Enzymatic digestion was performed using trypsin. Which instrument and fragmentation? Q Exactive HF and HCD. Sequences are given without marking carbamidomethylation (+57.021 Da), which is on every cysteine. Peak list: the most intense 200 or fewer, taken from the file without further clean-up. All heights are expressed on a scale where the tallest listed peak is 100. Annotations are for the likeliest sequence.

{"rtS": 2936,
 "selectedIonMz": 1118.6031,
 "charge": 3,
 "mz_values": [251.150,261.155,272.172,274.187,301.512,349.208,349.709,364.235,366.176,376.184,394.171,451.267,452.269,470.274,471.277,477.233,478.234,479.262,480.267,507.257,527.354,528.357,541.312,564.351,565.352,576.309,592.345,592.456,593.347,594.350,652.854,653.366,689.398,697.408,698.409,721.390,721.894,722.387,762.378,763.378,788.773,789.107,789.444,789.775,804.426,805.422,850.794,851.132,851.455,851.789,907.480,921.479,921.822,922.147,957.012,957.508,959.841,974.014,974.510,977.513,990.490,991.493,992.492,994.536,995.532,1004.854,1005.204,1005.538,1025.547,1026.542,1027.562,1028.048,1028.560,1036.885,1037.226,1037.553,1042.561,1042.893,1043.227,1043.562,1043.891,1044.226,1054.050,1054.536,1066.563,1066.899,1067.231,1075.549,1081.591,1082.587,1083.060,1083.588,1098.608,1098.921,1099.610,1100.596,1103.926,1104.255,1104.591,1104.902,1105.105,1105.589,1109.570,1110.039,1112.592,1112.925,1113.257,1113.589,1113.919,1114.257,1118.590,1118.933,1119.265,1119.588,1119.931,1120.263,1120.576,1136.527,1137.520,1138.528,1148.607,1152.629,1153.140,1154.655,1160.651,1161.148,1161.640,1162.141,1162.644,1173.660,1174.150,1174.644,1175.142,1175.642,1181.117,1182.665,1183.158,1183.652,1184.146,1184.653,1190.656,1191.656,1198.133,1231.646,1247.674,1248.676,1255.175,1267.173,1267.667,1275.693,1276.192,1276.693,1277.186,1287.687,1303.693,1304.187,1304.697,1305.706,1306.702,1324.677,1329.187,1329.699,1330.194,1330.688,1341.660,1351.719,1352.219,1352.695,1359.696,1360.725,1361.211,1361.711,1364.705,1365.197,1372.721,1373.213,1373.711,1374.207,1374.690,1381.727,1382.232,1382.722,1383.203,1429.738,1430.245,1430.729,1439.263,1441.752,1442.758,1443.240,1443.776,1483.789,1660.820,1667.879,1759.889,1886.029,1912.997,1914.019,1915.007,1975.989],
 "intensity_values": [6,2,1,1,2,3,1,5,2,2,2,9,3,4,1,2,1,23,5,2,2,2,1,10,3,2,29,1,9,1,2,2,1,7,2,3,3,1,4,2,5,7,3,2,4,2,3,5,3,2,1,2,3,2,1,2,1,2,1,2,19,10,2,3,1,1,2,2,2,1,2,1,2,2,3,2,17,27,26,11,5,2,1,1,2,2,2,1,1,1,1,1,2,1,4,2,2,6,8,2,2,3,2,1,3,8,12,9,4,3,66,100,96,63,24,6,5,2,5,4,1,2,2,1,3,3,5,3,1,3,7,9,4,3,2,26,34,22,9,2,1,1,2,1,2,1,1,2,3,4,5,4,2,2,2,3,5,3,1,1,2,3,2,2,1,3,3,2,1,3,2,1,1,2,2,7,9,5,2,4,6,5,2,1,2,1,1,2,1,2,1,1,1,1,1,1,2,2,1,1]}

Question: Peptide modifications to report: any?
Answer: The answer is no.

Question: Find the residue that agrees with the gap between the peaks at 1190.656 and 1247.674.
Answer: Peak-to-peak difference 57.018; matches glycine (G), residue mass 57.021.

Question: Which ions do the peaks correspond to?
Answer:
* 251.150 = int(LH)
* 272.172 = y2+
* 349.208 = y6++
* 349.709 = y6++ isotope
* 364.235 = int(LHL)
* 366.176 = int(DLH)
* 451.267 = a4+
* 452.269 = a4+ isotope
* 470.274 = y4+
* 471.277 = y4+ isotope
* 479.262 = b4+
* 480.267 = b4+ isotope
* 564.351 = a5+
* 565.352 = a5+ isotope
* 592.345 = b5+
* 593.347 = b5+ isotope
* 594.350 = b5+ 2nd isotope
* 652.854 = y13++
* 689.398 = b6+
* 697.408 = y6+
* 698.409 = y6+ isotope
* 721.390 = y14++
* 721.894 = y14++ isotope
* 804.426 = b7+
* 805.422 = b7+ isotope
* 907.480 = b17++
* 957.012 = b18++
* 957.508 = b18++ isotope
* 977.513 = y9-NH3+
* 990.490 = b9+
* 991.493 = b9+ isotope
* 992.492 = b9+ 2nd isotope
* 994.536 = y9+
* 995.532 = y9+ isotope
* 1025.547 = b19++
* 1027.562 = y20++
* 1042.561 = y30+++
* 1042.893 = y30+++ isotope
* 1043.227 = y30+++ 2nd isotope
* 1043.562 = y30+++ 3rd isotope
* 1054.050 = b20++
* 1082.587 = b21++
* 1112.592 = p-H2O+++
* 1112.925 = p-NH3+++
* 1113.257 = p-NH3+++ isotope
* 1113.589 = p-NH3+++ 2nd isotope
* 1113.919 = p-NH3+++ 3rd isotope
* 1173.660 = y11-NH3+
* 1174.150 = y23-NH3++
* 1174.644 = y23-NH3++ isotope
* 1175.142 = y23-NH3++ 2nd isotope
* 1175.642 = y23-NH3++ 3rd isotope
* 1182.665 = y23++
* 1183.158 = y23++ isotope
* 1183.652 = y23++ 2nd isotope
* 1184.146 = y23++ 3rd isotope
* 1190.656 = y11+
* 1191.656 = y11+ isotope
* 1231.646 = y24-NH3++
* 1247.674 = y12+
* 1248.676 = y12+ isotope
* 1267.173 = y25-NH3++
* 1267.667 = y25-NH3++ isotope
* 1275.693 = y25++
* 1276.192 = y25++ isotope
* 1276.693 = y25++ 2nd isotope
* 1277.186 = y25++ 3rd isotope
* 1287.687 = y13-NH3+
* 1324.677 = y26-NH3++
* 1329.187 = b26++
* 1329.699 = b26++ isotope
* 1330.194 = b26++ 2nd isotope
* 1330.688 = b26++ 3rd isotope
* 1364.705 = b27++
* 1365.197 = b27++ isotope
* 1372.721 = y27-H2O++
* 1373.213 = y27-NH3++
* 1373.711 = y27-NH3++ isotope
* 1374.207 = y27-NH3++ 2nd isotope
* 1381.727 = y27++
* 1382.232 = y27++ isotope
* 1382.722 = y27++ 2nd isotope
* 1429.738 = y28-NH3++
* 1430.245 = y28-NH3++ isotope
* 1441.752 = y14+
* 1442.758 = y14+ isotope
* 1886.029 = y18+
* 1912.997 = b18+

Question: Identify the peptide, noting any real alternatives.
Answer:
1. IDLHLPDADGPRPAVVFVHGGPVPAEARPTPR, 99%